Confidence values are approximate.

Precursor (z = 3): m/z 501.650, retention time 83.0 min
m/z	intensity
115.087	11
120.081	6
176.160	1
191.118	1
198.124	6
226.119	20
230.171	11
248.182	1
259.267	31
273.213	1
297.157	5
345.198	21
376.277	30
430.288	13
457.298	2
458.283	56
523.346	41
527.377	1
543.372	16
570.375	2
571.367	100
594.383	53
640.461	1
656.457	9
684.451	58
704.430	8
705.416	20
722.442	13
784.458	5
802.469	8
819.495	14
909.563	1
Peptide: (tmt)-DLLLPQAFK(tmt) (99%)
Chemical formula: C66[13C]8H121N13[15N]2O17
Calculated monoisotopic mass: 1501.9274 Da
Bond coverage: 8 of 8
Protein match: Arginine transport system permease protein ArtQ (artQ, P54536)
Location: 136-144
Measured neutral mass: 1501.928 Da
Residues whose order the peaks leave open: none
Marked peaks: y1 at 376.28, y2 at 523.35, y3 at 594.38, y4 at 722.44, y5 at 819.50, b1 at 345.20, b2 at 458.28, b3 at 571.37, b4 at 684.45, b6 at 909.56, y4-H2O at 704.43, y4-NH3 at 705.42, y5-NH3 at 802.47, a2 at 430.29, a3 at 543.37, a4 at 656.46, PQ-CO internal at 198.12, PQ internal at 226.12, PQA internal at 297.16, Imm-F at 120.08, intact tag at 230.17

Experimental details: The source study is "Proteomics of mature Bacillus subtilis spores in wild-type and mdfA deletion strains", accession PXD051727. Organism of origin: Bacillus subtilis PY79. Sample details: strain: PY79; material: mature spores; extract: high pH reversed-phase peptide fraction; fraction: 6. The protein sample was treated with trypsin for digestion. The measurements were made on Orbitrap Fusion.